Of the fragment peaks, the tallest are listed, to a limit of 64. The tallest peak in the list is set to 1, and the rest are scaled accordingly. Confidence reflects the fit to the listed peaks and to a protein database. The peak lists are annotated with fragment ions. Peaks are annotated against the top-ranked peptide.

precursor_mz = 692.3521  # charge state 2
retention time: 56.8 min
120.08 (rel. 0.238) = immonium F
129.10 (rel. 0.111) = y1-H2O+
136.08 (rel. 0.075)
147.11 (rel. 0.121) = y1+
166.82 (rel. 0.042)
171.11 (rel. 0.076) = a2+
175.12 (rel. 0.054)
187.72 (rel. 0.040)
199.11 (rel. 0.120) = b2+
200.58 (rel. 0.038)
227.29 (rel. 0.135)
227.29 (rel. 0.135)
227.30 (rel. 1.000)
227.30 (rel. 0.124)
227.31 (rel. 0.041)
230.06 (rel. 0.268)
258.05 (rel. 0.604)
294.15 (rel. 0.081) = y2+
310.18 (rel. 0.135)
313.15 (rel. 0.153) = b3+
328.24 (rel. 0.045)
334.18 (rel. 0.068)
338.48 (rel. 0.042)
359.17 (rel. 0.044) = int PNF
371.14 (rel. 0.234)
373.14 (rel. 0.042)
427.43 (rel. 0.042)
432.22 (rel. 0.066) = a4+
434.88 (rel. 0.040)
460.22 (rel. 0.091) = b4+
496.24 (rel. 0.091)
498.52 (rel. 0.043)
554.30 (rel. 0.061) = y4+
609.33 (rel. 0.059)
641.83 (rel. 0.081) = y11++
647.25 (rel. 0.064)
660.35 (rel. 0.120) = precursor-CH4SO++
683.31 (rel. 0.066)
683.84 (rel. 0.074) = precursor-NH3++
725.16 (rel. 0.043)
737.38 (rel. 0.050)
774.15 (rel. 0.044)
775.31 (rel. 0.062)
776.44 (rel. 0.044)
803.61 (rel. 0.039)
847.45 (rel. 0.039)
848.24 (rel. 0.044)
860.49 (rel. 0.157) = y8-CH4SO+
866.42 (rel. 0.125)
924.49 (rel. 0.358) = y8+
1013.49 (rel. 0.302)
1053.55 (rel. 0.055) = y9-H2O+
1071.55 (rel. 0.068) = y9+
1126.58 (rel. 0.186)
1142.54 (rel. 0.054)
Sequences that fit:
1. TPNFPSSVLFM[Oxidation]K (prob. 99%)
Calculated monoisotopic mass: 1382.6904 Da; Precursor error: -0.6 ppm; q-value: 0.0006; From protein: Myoferlin (MYOF, Q9NZM1); Location: 1349-1360

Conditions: Source species: Homo sapiens. Proteins were digested with trypsin. The measurements used Orbitrap Exploris 480 as the mass spectrometer and HCD for fragmentation.